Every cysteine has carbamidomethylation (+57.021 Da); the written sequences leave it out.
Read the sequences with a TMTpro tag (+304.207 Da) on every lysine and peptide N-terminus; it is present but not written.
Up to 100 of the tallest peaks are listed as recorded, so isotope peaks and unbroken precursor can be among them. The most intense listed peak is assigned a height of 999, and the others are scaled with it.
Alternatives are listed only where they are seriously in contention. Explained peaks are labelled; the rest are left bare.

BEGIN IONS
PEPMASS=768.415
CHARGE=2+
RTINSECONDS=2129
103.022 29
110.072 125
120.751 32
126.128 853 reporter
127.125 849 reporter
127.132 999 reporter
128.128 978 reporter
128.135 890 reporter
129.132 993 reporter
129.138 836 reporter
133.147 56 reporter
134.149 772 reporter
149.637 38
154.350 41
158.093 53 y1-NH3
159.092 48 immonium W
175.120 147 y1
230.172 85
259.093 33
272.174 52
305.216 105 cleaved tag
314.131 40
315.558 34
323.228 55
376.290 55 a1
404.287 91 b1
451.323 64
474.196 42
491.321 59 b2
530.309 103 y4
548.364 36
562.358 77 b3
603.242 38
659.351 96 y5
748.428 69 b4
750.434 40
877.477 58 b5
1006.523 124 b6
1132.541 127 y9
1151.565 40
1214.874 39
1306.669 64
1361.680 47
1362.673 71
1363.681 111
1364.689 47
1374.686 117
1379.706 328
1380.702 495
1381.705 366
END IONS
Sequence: VSAWEEVQQR [99%]
Theoretical neutral mass: 1534.8064 Da
Explained intensity: 77%
Source protein: Brefeldin A-inhibited guanine nucleotide-exchange protein 1 (Arfgef1, G3X9K3)
Location: 1741-1750
Neutral mass: 1534.815 Da

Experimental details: Organism of origin: Mus musculus. Sample conditions: material: medial prefrontal cortex. Protease: trypsin. Acquisition instrument: Orbitrap Fusion Lumos.